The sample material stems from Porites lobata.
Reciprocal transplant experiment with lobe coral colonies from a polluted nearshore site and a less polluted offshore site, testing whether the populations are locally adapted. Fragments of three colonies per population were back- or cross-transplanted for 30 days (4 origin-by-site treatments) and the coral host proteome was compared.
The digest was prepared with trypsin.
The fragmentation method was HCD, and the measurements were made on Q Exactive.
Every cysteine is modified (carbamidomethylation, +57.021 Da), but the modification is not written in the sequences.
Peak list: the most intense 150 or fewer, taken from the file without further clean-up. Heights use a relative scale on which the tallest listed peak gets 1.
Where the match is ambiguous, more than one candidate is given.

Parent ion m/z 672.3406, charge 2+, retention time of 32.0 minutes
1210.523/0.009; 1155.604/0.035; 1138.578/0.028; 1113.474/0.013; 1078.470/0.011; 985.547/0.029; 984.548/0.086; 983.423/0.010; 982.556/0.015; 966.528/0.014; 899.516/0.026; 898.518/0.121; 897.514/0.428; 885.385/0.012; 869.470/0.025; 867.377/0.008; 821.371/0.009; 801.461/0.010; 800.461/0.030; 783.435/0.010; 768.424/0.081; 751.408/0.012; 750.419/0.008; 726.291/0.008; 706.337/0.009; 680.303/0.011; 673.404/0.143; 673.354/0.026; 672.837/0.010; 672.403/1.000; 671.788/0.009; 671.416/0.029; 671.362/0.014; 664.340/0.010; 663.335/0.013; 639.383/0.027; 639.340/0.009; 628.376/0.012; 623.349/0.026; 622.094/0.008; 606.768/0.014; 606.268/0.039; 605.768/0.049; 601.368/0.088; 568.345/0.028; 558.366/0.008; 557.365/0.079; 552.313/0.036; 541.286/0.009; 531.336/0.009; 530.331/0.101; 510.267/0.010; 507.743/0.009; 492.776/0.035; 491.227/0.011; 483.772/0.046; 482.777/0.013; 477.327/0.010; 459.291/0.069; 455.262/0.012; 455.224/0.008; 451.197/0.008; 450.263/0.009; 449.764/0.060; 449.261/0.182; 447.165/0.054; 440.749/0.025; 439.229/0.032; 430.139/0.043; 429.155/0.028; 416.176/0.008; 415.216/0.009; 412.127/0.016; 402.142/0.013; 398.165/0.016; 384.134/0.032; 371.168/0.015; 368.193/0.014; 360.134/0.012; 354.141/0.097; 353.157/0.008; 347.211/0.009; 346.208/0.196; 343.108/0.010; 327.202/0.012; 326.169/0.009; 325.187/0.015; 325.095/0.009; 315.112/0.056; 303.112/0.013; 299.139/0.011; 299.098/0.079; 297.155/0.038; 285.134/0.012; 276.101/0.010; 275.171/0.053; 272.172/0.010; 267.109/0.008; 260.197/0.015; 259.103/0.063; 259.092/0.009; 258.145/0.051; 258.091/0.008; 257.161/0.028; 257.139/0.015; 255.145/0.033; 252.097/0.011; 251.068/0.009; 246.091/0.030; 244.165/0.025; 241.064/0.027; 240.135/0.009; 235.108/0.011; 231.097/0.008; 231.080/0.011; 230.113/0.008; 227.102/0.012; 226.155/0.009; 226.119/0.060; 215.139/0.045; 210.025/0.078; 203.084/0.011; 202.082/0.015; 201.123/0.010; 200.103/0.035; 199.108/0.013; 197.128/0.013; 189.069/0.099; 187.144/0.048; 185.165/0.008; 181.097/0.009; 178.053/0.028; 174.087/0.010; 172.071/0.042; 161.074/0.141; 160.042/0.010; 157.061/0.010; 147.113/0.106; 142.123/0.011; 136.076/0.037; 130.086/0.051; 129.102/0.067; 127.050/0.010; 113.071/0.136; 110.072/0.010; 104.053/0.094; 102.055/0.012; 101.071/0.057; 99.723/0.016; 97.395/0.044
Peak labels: 101.07 immonium Q, 104.05 immonium M, 129.10 y1-H2O, 130.09 y1-NH3, 147.11 y1, 161.07 a2, 172.07 internal GN, 174.09 internal NS-CO, 189.07 b2, 200.10 internal QA, 202.08 internal NS, 226.12 internal PQ, 246.09 b3, 257.16 y2-H2O, 258.15 y2-NH3, 259.10 internal GNS, 275.17 y2, 297.16 internal PQA, 303.11 internal MGN, 327.20 internal AAAI, 343.11 b4-NH3, 346.21 y3, 347.21 y3 isotope, 360.13 b4, 368.19 internal PQAA, 429.16 b5-H2O, 430.14 b5-NH3, 439.23 internal PQAAA, 440.75 y9-NH3(2+), 447.17 b5, 449.26 y9(2+), 449.76 y9(2+) isotope, 450.26 y9(2+) 2nd isotope, 459.29 y4, 483.77 y10-H2O(2+), 492.78 y10(2+), 530.33 y5, 531.34 y5 isotope, 541.29 y11-NH3(2+), 552.31 internal PQAAAI, 601.37 y6, 663.34 parent-H2O(2+), 726.29 b8-NH3, 783.44 y8-NH3, 800.46 y8, 801.46 y8 isotope, 867.38 b10-H2O, 885.39 b10, 897.51 y9, 898.52 y9 isotope, 899.52 y9 2nd isotope, 966.53 y10-H2O, 984.55 y10, 985.55 y10 isotope, 1138.58 y12-NH3, 1155.60 y12
What it could be:
  GMGNSPQAAAIAQK 0.99
Modified residues: none; Molecular formula: C55H94N18O19S; Calculated monoisotopic mass: 1342.6663 Da; Precursor error: +0.2 ppm; Share of listed intensity explained: 50%; Bonds covered: 11 of 13; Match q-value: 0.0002; Protein match: Vinculin (PLOB_00004932, A0ABN8QBZ3); Location: 453-466; Protein's organism: Porites lobata; Neutral mass: 1342.667 Da; Order not fixed by the main ion series: G1-M2, Q7-A8